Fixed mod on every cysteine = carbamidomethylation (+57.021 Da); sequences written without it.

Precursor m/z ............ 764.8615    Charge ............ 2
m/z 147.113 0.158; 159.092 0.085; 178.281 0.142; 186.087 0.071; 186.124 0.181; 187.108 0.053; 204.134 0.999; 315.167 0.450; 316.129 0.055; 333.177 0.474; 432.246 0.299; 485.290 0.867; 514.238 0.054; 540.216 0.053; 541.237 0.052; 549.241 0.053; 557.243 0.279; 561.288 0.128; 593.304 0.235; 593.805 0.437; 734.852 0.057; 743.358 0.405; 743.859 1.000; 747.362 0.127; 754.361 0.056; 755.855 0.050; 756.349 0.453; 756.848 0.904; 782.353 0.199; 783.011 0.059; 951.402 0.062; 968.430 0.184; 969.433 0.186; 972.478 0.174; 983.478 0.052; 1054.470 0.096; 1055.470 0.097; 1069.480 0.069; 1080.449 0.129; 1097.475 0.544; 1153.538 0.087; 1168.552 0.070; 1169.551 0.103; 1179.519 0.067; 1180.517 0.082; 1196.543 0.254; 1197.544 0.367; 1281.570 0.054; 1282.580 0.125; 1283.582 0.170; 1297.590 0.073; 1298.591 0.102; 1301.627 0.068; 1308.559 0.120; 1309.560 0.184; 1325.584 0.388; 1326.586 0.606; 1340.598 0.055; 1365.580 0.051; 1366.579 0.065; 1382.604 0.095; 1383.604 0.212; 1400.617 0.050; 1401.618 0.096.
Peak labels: {"147.113": "y_1+", "159.092": "Imm-W", "186.124": "y_2-H2O+", "187.108": "y_2-NH3+", "204.134": "y_2+", "315.167": "y_3-H2O+", "316.129": "int(WE)", "333.177": "y_3+", "432.246": "y_4+", "540.216": "b_5-NH3+", "541.237": "int(PQWE)", "549.241": "b_9++", "557.243": "b_5+", "561.288": "y_5+", "593.304": "y_10++", "747.362": "y_6+", "754.361": "a_7+", "755.855": "prec-H2O++", "756.349": "prec-NH3++", "782.353": "b_7+", "951.402": "b_8-NH3+", "968.430": "b_8+", "969.433": "b_8+ 13C", "972.478": "y_8+", "1069.480": "a_9+", "1080.449": "b_9-NH3+", "1097.475": "b_9+", "1168.552": "a_10+", "1179.519": "b_10-NH3+", "1180.517": "b_10-NH3+ 13C", "1196.543": "b_10+", "1197.544": "b_10+ 13C", "1297.590": "a_11+", "1298.591": "a_11+ 13C", "1308.559": "b_11-NH3+", "1309.560": "b_11-NH3+ 13C", "1325.584": "b_11+", "1326.586": "b_11+ 13C", "1365.580": "b_12-NH3+", "1366.579": "b_12-NH3+ 13C", "1382.604": "b_12+"}
First choice: [+43.0058]-GQDGRPQWEVEGK, probability 80%; anything else, probability 20%

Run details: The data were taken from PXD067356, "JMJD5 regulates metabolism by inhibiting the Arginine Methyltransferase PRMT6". The study's record names Homo sapiens and Mus musculus. Digestion: trypsin. Data were collected with HCD fragmentation on Orbitrap Fusion Lumos.